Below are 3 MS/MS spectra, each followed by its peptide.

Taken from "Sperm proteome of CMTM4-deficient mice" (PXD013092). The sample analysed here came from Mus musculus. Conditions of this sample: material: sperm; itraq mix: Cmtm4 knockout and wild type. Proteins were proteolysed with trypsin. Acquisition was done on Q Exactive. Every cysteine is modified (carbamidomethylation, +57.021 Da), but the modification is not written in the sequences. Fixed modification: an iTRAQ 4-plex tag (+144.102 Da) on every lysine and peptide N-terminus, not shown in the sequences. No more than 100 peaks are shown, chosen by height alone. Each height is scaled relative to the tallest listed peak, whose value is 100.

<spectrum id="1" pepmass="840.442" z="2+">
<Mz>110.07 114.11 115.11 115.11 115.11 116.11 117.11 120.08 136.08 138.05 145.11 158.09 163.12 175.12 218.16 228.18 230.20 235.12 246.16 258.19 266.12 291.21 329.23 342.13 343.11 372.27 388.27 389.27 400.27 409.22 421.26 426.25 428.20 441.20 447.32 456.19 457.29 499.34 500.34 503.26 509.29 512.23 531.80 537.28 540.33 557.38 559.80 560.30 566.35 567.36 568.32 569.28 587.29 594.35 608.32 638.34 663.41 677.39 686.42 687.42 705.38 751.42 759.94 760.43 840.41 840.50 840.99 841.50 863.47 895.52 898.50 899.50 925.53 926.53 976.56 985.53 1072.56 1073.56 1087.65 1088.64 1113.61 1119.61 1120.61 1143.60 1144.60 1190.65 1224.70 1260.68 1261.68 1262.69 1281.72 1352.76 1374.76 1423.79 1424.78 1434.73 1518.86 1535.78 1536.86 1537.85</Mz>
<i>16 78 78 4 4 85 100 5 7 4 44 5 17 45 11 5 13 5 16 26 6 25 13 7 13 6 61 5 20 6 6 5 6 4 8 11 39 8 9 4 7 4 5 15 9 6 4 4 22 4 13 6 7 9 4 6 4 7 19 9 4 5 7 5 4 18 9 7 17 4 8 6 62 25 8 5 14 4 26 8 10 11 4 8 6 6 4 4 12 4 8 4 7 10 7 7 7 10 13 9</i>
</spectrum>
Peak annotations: 114.11 reporter | 115.11 reporter | 115.11 reporter | 115.11 reporter | 116.11 reporter | 117.11 reporter | 136.08 Imm-Y | 145.11 whole tag | 158.09 y1-NH3 | 175.12 y1 | 218.16 a1 | 246.16 b1 | 409.22 b2 | 509.29 a3 | 537.28 b3 | 557.38 y5 | 608.32 b4 | 686.42 y6 | 687.42 y6 isotope | 898.50 y8 | 899.50 y8 isotope | 985.53 y9 | 1072.56 y10 | 1073.56 y10 isotope | 1143.60 y11 | 1144.60 y11 isotope | 1434.73 y13
Proposed sequence: TYQASSPDEVALVR - 0.99
Calculated mass: 1678.8648 Da
Source protein: Probable phospholipid-transporting ATPase IIB (Atp9b, P98195)
Position in protein: 582-595
Order taken from the database: P7-D8, V10-V13

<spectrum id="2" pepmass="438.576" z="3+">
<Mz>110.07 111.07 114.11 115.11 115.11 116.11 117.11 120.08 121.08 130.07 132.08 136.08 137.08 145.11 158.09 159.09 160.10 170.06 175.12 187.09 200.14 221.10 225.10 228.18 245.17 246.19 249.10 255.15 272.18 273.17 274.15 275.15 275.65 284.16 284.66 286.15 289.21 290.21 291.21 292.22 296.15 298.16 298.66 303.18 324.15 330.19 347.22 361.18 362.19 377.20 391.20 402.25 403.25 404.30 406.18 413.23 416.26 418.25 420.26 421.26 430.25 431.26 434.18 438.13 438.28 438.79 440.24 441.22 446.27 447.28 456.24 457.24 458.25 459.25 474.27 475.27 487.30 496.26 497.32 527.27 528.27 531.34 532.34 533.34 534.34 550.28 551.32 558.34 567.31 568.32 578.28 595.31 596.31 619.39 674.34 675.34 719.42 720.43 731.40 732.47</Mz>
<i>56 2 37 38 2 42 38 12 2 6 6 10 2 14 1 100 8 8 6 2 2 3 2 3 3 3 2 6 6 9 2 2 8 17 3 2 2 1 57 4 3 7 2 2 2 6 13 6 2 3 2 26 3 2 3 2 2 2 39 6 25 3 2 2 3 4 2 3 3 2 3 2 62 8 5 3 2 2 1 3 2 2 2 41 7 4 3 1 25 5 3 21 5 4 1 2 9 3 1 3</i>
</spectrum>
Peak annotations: 110.07 Imm-H | 111.07 Imm-H isotope | 114.11 reporter | 115.11 reporter | 115.11 reporter | 116.11 reporter | 117.11 reporter | 145.11 whole tag | 159.09 Imm-W | 160.10 Imm-W isotope | 245.17 a1 | 273.17 b1 | 291.21 y1 | 292.22 y1 isotope | 296.15 internal-HW-CO | 298.16 b4^2 | 298.66 b4^2 isotope | 324.15 internal-HW | 330.19 b2 | 391.20 b5^2 | 402.25 y2-H2O | 403.25 y2-H2O isotope | 420.26 y2 | 421.26 y2 isotope | 430.25 a3 | 431.26 a3 isotope | 440.24 b3-H2O | 441.22 b3-NH3 | 458.25 b3 | 459.25 b3 isotope | 533.34 y3 | 534.34 y3 isotope | 567.31 a4 | 568.32 a4 isotope | 578.28 b4-NH3 | 595.31 b4 | 596.31 b4 isotope | 719.42 y4 | 720.43 y4 isotope
Proposed sequence: QGQHWLEK - 0.99
Calculated mass: 1312.7132 Da
Source protein: Signal peptidase complex catalytic subunit SEC11A (Sec11a, Q9R0P6)
Position in protein: 128-135
Order taken from the database: none

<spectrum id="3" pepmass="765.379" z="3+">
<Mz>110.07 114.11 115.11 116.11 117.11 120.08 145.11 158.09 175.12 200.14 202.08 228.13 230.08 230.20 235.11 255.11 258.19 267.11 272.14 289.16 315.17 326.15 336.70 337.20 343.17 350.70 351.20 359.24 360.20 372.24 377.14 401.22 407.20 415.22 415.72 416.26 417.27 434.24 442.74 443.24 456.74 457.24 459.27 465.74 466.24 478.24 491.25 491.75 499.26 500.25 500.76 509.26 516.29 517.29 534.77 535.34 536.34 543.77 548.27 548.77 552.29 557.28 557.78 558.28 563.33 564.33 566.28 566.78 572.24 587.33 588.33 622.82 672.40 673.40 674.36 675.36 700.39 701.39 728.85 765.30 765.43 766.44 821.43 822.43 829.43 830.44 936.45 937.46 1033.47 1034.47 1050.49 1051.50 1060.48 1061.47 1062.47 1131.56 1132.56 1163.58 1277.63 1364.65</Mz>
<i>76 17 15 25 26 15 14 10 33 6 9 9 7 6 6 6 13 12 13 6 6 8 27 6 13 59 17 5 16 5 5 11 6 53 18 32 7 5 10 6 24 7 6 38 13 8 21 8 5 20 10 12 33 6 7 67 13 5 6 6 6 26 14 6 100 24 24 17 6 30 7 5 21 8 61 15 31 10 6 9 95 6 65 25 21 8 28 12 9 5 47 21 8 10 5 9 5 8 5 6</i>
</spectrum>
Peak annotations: 110.07 Imm-H | 114.11 reporter | 115.11 reporter | 116.11 reporter | 117.11 reporter | 120.08 Imm-F | 145.11 whole tag | 158.09 y1-NH3 | 175.12 y1 | 200.14 internal-NI-CO | 202.08 internal-SN | 228.13 internal-NI | 230.08 internal-ND | 230.20 a1 | 235.11 internal-FS | 258.19 b1 | 267.11 internal-HE | 272.14 y2-NH3 | 289.16 y2 | 315.17 internal-SNI | 343.17 y3-NH3 | 350.70 b5^2 | 351.20 b5^2 isotope | 359.24 b2 | 360.20 y3 | 377.14 internal-NDF | 415.22 b6^2 | 415.72 b6^2 isotope | 416.26 b3 | 417.27 b3 isotope | 456.74 b7-H2O^2 | 457.24 b7-H2O^2 isotope | 459.27 y4 | 465.74 b7^2 | 466.24 b7^2 isotope | 499.26 y5-NH3 | 500.25 b8-H2O^2 | 500.76 b8-H2O^2 isotope | 509.26 b8^2 | 516.29 y5 | 517.29 y5 isotope | 535.34 a4 | 536.34 a4 isotope | 557.28 b9-H2O^2 | 557.78 b9-H2O^2 isotope | 558.28 b9-H2O^2 2nd isotope | 563.33 b4 | 564.33 b4 isotope | 566.28 b9^2 | 566.78 b9^2 isotope | 587.33 y6 | 588.33 y6 isotope | 622.82 b10^2 | 672.40 a5 | 673.40 a5 isotope | 674.36 y7 | 675.36 y7 isotope | 700.39 b5 | 701.39 b5 isotope | 728.85 b12-NH3^2 | 821.43 y8 | 822.43 y8 isotope | 829.43 b6 | 830.44 b6 isotope | 936.45 y9 | 937.46 y9 isotope | 1033.47 y10-NH3 | 1034.47 y10-NH3 isotope | 1050.49 y10 | 1051.50 y10 isotope | 1131.56 b9 | 1132.56 b9 isotope | 1163.58 y11 | 1277.63 y12 | 1364.65 y13
Proposed sequence: LTGFHETSNINDFSAGVANR - 0.99
Calculated mass: 2293.1209 Da
Source protein: Glutamine synthetase (Glul, P15105)
Position in protein: 300-319
Order taken from the database: none